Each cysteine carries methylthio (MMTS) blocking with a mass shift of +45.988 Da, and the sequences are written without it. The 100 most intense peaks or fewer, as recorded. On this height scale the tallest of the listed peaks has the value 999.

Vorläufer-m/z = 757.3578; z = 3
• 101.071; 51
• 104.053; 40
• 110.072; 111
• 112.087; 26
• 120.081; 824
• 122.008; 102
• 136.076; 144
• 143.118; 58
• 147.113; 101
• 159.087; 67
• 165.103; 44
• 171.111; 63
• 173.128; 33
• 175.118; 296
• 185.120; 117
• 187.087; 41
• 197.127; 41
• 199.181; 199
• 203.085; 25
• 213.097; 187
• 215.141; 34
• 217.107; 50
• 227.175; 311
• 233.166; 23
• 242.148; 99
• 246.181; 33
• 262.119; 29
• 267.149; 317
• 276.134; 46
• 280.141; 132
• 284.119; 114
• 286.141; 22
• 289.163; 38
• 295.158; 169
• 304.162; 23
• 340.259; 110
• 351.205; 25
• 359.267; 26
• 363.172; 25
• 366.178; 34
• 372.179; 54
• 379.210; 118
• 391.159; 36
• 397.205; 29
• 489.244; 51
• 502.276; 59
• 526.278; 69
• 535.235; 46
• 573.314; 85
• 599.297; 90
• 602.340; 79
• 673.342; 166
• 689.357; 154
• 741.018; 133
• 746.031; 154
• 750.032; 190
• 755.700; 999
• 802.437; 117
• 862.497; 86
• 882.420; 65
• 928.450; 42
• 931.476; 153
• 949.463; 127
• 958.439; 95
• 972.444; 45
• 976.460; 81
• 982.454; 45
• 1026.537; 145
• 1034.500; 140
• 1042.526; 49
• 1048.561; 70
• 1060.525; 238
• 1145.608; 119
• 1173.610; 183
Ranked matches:
* AAHVFFTDSCPDALFNELVK (99%)
PTMs: only the fixed ones; Formula: C103H152N24O30S2; Monoisotopic mass: 2269.0548 Da; Intensity explained: 26%; Backbone bonds with an ion: 12 of 19; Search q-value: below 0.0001; Protein's organism: Gallus gallus; Residues the ladder does not order: A1-H3, T7-S9, D12-A13, L14-F15, N16-E17
Identified fragments: Imm-H (110.072); Imm-F (120.081); y1 (147.113); y2 (246.181); b3 (280.141); y3 (359.267); b4 (379.210); internal FNE (391.159); b5 (526.278); y10(2+) (573.314); y5 (602.340); b6 (673.342); y7 (862.497); b9-18 (958.439); b9 (976.460); y9 (1048.561); y10 (1145.608)

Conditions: Species: Gallus gallus. Sample conditions: strain: specific-pathogen-free White Leghorn; material: spleen; time: 4 days post-infection. Proteins were proteolysed with trypsin. Mass spectrometer used: Q Exactive.